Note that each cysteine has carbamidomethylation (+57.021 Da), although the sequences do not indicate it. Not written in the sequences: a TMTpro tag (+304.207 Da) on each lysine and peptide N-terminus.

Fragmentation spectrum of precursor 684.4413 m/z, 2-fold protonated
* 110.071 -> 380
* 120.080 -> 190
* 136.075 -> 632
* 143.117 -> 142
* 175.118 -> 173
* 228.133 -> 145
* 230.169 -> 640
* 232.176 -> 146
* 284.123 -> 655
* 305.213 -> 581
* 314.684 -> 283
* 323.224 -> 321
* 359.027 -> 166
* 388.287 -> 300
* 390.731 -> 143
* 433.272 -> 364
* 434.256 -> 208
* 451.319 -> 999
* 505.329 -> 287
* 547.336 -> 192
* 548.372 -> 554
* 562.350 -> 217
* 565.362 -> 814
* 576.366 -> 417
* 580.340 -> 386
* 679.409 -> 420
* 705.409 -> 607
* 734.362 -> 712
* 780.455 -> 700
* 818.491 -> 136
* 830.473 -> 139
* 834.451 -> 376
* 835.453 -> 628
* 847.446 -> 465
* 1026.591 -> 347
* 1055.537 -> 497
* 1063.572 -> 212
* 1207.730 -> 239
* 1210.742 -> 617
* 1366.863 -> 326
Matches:
  SLAEIVK: 0.45
  ELSALVK: 0.15
Another sequence also explains some of the peaks.
Precursor neutral mass: 1366.868 Da
Annotation, assuming the first: tag ion 305.213, y1 451.319, b2 505.329, a3 548.372, b3 576.366, b4 705.409, b5 818.491

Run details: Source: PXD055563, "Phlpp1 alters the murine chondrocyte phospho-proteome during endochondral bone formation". Sample source (organism): Mus musculus. Conditions of this sample: material: chondrocytes; extract: total protein (unenriched); fraction: 11. Peptides were generated by digestion with trypsin. Measured on Orbitrap Fusion Lumos.